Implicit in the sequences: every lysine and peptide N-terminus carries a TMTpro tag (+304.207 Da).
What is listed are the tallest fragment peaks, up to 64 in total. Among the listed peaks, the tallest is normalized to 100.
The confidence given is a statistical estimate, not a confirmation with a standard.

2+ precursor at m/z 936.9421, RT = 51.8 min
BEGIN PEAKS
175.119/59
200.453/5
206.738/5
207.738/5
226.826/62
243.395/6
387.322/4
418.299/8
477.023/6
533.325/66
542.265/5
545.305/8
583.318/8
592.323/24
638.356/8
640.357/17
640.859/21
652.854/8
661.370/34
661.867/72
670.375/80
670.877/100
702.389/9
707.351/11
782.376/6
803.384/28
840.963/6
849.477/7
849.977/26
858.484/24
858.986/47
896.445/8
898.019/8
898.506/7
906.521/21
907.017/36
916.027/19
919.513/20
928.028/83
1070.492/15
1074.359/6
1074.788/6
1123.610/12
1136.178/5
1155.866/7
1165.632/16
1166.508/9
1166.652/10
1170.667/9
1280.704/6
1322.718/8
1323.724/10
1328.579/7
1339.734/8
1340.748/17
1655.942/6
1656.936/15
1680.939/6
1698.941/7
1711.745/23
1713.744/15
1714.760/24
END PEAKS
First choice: SAEDFTDEEQIER - highly likely, 90%
Modified residues: only the fixed ones; Calculated monoisotopic mass: 1871.8710 Da; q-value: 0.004; Taxon: Bdellovibrio bacteriovorus; Measured neutral mass: 1871.870 Da; Order taken from the database: S1-E3, F5-D7, Q10-E12
Fragment annotation:
m/z 175.119: y1
m/z 545.305: y4
m/z 803.384: y6
m/z 592.323: b3
m/z 707.351: b4
m/z 1070.492: b7
m/z 1328.579: b9

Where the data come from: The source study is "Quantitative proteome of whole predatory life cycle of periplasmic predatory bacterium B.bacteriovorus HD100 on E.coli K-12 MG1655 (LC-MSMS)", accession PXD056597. The biological source of the sample is Bdellovibrio bacteriovorus HD100. The sample: strain: HD100 and K-12 MG1655; material: cell pellet; genotype: wild type; medium: Ca/HEPES buffer. Digested with trypsin. The measurements were made on Orbitrap Fusion Lumos.